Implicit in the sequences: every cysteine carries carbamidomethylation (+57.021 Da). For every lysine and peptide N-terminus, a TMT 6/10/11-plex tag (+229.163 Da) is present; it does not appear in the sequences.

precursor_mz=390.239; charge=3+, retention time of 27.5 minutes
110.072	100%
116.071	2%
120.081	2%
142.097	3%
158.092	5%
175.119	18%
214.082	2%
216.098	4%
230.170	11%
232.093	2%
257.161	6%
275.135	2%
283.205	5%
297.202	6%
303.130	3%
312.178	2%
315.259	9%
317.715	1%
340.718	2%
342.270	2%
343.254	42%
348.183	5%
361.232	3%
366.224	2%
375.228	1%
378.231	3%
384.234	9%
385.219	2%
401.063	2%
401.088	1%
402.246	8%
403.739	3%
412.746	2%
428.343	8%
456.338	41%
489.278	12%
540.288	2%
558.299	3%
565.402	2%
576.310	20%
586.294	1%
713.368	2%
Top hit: LLHSSGAVR
Certainty: 99%
Modifications: only the fixed ones; Monoisotopic mass: 1167.6927 Da; Backbone bonds with an ion: 7 of 8; Residues the ladder does not order: A7-V8
Ions assigned: 110.072 is imm H | 158.092 is y1-17 | 175.119 is y1 | 214.082 is internal SSG-18 | 216.098 is internal SGA | 230.170 is intact tag | 232.093 is internal SSG | 257.161 is y2-17 | 297.202 is b3^2 | 303.130 is internal SSGA | 315.259 is a1 | 340.718 is b4^2 | 343.254 is b1 | 348.183 is y7-18^2 | 375.228 is b5-18^2 | 384.234 is b5^2 | 385.219 is y4-17 | 402.246 is y4 | 403.739 is b6-18^2 | 412.746 is b6^2 | 428.343 is a2 | 456.338 is b2 | 489.278 is y5 | 558.299 is y6-18 | 565.402 is a3 | 576.310 is y6 | 713.368 is y7

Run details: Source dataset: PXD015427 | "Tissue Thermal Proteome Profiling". The sample comes from Rattus norvegicus. Digestion: trypsin. Acquired on Q Exactive with HCD.